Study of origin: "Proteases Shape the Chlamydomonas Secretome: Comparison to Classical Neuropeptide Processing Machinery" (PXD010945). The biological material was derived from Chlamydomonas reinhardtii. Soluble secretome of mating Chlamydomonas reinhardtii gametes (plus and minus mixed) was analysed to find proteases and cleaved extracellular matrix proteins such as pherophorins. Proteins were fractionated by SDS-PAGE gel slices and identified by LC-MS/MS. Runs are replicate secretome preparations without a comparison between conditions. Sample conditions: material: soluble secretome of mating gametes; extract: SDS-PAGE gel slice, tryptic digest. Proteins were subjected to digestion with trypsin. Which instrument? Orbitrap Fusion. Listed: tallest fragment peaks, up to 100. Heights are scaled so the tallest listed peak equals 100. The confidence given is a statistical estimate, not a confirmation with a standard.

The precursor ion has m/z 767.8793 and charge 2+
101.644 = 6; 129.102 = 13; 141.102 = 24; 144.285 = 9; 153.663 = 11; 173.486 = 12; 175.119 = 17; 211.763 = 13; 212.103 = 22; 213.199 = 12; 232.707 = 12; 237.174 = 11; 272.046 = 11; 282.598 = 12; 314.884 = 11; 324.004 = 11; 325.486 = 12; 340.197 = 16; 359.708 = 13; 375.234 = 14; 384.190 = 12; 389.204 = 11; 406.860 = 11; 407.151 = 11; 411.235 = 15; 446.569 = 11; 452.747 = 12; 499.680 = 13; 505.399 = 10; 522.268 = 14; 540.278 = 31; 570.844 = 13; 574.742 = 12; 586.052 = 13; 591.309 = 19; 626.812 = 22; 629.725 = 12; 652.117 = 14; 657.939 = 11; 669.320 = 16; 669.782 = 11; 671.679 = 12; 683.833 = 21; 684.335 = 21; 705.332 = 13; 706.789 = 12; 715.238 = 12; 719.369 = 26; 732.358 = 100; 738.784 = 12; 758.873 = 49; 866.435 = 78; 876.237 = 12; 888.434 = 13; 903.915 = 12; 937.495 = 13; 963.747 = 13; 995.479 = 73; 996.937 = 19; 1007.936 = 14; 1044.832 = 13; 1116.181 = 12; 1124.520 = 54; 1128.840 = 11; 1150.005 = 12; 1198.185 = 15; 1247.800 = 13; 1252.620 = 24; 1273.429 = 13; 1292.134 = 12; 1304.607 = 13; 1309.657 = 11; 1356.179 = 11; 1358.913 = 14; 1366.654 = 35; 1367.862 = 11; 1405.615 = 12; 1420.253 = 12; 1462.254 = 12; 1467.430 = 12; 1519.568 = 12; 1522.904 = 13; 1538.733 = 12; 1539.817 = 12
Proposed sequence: APNKEEFQSETVR
Estimated probability: 99%
Formula: C65H103N19O24
Precursor error: +1.1 ppm
Matched intensity: 47%
Bonds covered: 10 of 12
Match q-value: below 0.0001
Protein match: Asparagine synthetase [glutamine-hydrolyzing] (CHLRE_01g004300v5, A8JG07)
Order not shown by the fragments: S9-E10, T11-V12
Assigned peaks: 141.102 is a2 | 175.119 is y1 | 212.103 is int(PN) | 340.197 is int(PNK) | 375.234 is y3 | 411.235 is b4 | 522.268 is b5-H2O | 540.278 is b5 | 591.309 is y5 | 626.812 is y10^2 | 669.320 is b6 | 683.833 is y11^2 | 684.335 is y11^2 iso1 | 719.369 is y6 | 732.358 is y12^2 | 758.873 is precursor-H2O^2 | 866.435 is y7 | 995.479 is y8 | 1124.520 is y9 | 1252.620 is y10 | 1366.654 is y11